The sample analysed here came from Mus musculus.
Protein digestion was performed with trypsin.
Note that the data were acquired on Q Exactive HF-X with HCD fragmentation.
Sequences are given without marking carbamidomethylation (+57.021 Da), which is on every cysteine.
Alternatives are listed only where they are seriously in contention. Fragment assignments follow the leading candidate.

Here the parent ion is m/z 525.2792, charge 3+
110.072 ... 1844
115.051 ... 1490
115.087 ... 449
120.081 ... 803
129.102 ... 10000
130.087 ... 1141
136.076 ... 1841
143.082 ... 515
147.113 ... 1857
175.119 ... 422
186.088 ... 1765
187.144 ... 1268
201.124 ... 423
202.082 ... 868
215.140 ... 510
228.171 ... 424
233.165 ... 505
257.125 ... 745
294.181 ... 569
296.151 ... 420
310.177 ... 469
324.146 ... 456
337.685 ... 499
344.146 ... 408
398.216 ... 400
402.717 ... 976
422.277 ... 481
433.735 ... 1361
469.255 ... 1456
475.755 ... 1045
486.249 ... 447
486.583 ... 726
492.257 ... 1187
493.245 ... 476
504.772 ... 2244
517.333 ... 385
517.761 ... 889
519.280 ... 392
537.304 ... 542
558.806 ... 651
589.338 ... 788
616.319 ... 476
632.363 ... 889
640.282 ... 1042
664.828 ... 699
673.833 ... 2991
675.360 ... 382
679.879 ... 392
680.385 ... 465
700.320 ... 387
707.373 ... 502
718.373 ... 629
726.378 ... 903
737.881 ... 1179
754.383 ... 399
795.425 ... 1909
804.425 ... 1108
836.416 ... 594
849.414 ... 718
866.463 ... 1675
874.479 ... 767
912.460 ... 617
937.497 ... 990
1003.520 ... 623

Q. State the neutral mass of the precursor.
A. Subtract 1.00728 from the m/z and multiply the result by 3: 1572.816 Da.

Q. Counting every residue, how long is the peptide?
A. Number of residues: 13.

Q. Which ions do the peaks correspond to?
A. y1 +K (147.113); y2 +F (294.181); y3 +K (422.277); y4 +D (537.304); y5²⁺ +H (337.685); y7 +SL (874.479); y8 +E (1003.520); y9²⁺ +I (558.806); y10²⁺ +D (616.319); y11²⁺ +D (673.833); y12²⁺ +K (737.881); y12³⁺ (492.257); b2 +VK (228.171); y1-H2O (129.102); y1-NH3 (130.087); y11-H2O²⁺ (664.828); precursor-H2O³⁺ (519.280); int DDI (344.146); imm(H) (110.072); imm(F) (120.081)

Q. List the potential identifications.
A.
#1 VKDDIESLHDKFK (confident)